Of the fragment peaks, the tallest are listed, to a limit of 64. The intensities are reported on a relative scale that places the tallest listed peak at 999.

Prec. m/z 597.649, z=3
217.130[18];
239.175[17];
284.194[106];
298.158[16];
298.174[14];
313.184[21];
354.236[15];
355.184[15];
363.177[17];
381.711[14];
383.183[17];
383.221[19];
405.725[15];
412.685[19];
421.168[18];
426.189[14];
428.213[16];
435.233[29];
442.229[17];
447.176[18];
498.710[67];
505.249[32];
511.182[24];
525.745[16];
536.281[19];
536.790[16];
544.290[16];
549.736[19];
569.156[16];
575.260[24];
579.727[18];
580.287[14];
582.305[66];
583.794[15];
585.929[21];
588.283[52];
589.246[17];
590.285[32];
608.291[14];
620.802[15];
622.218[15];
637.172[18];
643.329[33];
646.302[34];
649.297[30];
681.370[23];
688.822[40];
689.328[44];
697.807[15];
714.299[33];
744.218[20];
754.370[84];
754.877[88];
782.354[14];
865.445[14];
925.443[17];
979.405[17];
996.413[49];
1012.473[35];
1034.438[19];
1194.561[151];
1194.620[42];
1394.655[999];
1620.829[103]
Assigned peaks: 435.233 [y3 +C[+57.0215]KK], 582.305 [y4 +F], 681.370 [y5 +V], 925.443 [y7 +DE], 1012.473 [y8 +S], 620.802 [y10^2 +DL], 649.297 [y11^2 +G], 1394.655 [y12 +P], 754.370 [y13^2 +L], 1620.829 [y14 +L], 284.194 [b3 +AVL], 688.822 [y12-H2O^2], 689.328 [y12-NH3^2], 754.877 [y13^2+i]
Leading candidate: AVLLPGDLSDEVFC[+57.0215]KK, very strong
Molecular formula: C80H131N19O25S; Theoretical neutral mass: 1789.9284 Da; Cleavages seen: 10 of 15; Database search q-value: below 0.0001; Protein match: Uncharacterized oxidoreductase YghA (Amuc_0777, B2UQ76); Taxon: Akkermansia muciniphila; Residues whose order the peaks leave open: A1-V2, D7-L8, D10-E11, C14-K16

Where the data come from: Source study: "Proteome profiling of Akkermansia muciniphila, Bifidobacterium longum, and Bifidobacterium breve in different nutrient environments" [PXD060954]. Biological source: Akkermansia muciniphila ATCC BAA-835. The sample: strain: ATCC BAA-835; treatment: monoculture; medium: BHI base medium; material: cell pellet; time: 24 h. Proteolysis was carried out with trypsin. The mass spectrometer used for acquisition was timsTOF Pro.